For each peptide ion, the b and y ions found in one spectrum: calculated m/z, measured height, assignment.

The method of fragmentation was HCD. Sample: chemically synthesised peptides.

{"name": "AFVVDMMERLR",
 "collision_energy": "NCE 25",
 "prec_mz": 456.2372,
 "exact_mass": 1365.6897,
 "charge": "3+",
 "mz_values": [219.113,318.181,418.217,475.731,525.265,574.799,648.334],
 "intensity_values": [140,30,70,100,420,999,80],
 "label": ["b(2)","b(3)","y(6)(2+)","y(7)(2+)","y(8)(2+)","y(9)(2+)","y(10)(2+)"]}

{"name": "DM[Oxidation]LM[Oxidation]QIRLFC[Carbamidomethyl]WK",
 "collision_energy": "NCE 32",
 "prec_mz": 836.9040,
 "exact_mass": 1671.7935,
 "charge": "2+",
 "mz_values": [147.113,263.070,333.192,376.154,493.223,649.331,705.873,753.375,779.391,909.476,1022.560,1150.619,1180.585],
 "intensity_values": [736,894,999,210,736,158,210,210,526,841,210,579,263],
 "label": ["y(1)","b(2)","y(2)","b(3)","y(3)","y(9)(2+)","y(10)(2+)","y(5)","y(11)(2+)","y(6)","y(7)","y(8)","b(9)"]}

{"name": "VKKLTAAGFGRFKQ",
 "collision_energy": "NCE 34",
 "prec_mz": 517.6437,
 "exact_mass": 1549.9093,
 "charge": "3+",
 "mz_values": [147.076,228.171,275.171,318.185,356.266,356.739,391.719,420.230,422.240,455.748,469.350,491.267,541.791,578.341,598.333,635.362,641.434,662.380,702.927,726.428,769.493,782.431,839.452,910.489,981.526,1082.574,1195.658],
 "intensity_values": [679,230,70,20,60,20,130,200,40,200,90,190,370,30,380,420,50,999,70,150,40,240,689,450,290,380,120],
 "label": ["y(1)","b(2)","y(2)","y(5)(2+)","b(3)","b(7)(2+)","y(6)(2+)","y(7)(2+)","y(3)","y(8)(2+)","b(4)","y(9)(2+)","y(10)(2+)","y(4)","y(11)(2+)","y(5)","b(6)","y(12)(2+)","b(13)(2+)","y(13)(2+)","b(8)","y(6)","y(7)","y(8)","y(9)","y(10)","y(11)"]}

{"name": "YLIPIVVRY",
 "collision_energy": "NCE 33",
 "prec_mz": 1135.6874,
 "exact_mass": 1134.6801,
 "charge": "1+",
 "mz_values": [277.155,338.182,390.239,437.251,487.292,536.319,600.376,699.444,746.456,798.512,859.540,954.614,972.624],
 "intensity_values": [140,40,70,50,80,30,40,70,150,30,30,190,999],
 "label": ["b(2)","y(2)","b(3)","y(3)","b(4)","y(4)","b(5)","b(6)","y(6)","b(7)","y(7)","b(8)","y(8)"]}

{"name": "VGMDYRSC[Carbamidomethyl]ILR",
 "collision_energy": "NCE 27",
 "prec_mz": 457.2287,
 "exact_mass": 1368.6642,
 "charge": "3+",
 "mz_values": [157.097,175.119,484.261,541.774,607.294,635.805,648.350],
 "intensity_values": [30,20,280,130,200,999,10],
 "label": ["b(2)","y(1)","y(7)(2+)","y(8)(2+)","y(9)(2+)","y(10)(2+)","y(5)"]}

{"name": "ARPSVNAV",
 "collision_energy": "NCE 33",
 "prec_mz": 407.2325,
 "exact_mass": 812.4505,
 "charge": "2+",
 "mz_values": [118.086,189.123,228.146,313.174,348.693,412.230,511.299,625.342,696.379],
 "intensity_values": [430,190,200,70,40,290,410,999,270],
 "label": ["y(1)","y(2)","b(2)","b(6)(2+)","b(7)(2+)","b(4)","b(5)","b(6)","b(7)"]}

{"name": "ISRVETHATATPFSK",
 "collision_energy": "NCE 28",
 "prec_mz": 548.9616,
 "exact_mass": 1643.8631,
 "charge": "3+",
 "mz_values": [147.113,201.123,234.145,381.213,412.225,447.743,478.266,480.251,498.267,530.775,533.786,579.314,584.309,585.336,632.836,650.351,686.383,706.370,749.886,751.398,766.397,822.436,823.442,894.479,1066.564,1167.612],
 "intensity_values": [258,32,403,48,999,725,370,145,274,338,210,145,483,435,81,274,419,177,113,725,81,612,435,16,32,64],
 "label": ["y(1)","b(2)","y(2)","y(3)","b(7)(2+)","b(8)(2+)","y(4)","y(9)(2+)","b(9)(2+)","y(10)(2+)","b(10)(2+)","y(5)","b(11)(2+)","b(5)","b(12)(2+)","y(6)","b(6)","b(13)(2+)","b(14)(2+)","y(7)","y(14)(2+)","y(8)","b(7)","b(8)","b(10)","b(11)"]}